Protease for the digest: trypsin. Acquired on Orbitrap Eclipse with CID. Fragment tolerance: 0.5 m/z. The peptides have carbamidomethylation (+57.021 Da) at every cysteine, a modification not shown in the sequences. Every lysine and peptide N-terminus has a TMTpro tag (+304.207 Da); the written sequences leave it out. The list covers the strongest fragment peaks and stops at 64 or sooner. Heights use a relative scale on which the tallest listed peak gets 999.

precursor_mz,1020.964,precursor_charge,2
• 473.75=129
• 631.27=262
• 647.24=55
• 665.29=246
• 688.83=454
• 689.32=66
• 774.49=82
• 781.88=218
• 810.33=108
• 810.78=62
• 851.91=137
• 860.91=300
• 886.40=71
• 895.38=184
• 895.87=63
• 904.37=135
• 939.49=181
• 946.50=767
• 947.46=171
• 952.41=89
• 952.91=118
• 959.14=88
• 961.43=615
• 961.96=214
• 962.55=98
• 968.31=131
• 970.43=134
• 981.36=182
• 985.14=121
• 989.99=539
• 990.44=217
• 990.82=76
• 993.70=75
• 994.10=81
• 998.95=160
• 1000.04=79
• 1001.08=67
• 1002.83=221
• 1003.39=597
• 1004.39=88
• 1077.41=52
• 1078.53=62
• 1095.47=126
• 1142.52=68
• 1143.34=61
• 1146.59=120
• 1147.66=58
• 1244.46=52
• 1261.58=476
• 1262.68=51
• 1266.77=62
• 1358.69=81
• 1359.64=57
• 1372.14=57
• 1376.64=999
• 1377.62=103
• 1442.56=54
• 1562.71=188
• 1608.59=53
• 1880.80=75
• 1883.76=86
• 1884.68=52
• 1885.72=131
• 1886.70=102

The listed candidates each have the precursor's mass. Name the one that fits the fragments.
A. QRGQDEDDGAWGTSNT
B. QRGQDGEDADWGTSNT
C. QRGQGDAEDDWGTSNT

Candidate C, QRGQGDAEDDWGTSNT.

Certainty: firm
Peak labels: 631.27 = b(9)++, 647.24 = y(6)-H2O, 665.29 = y(6), 688.83 = b(10)++, 774.49 = b(4), 781.88 = b(11)++, 810.33 = b(12)++, 860.91 = b(13)++, 895.38 = y(8), 904.37 = b(14)++, 946.50 = b(6), 947.46 = b(6) isotope, 961.43 = b(15)++, 1077.41 = y(10)-H2O, 1078.53 = y(10)-NH3, 1095.47 = y(10), 1146.59 = b(8), 1147.66 = b(8) isotope, 1244.46 = b(9)-NH3, 1261.58 = b(9), 1262.68 = b(9) isotope, 1358.69 = b(10)-H2O, 1376.64 = b(10), 1377.62 = b(10) isotope, 1562.71 = b(11), 1608.59 = y(15)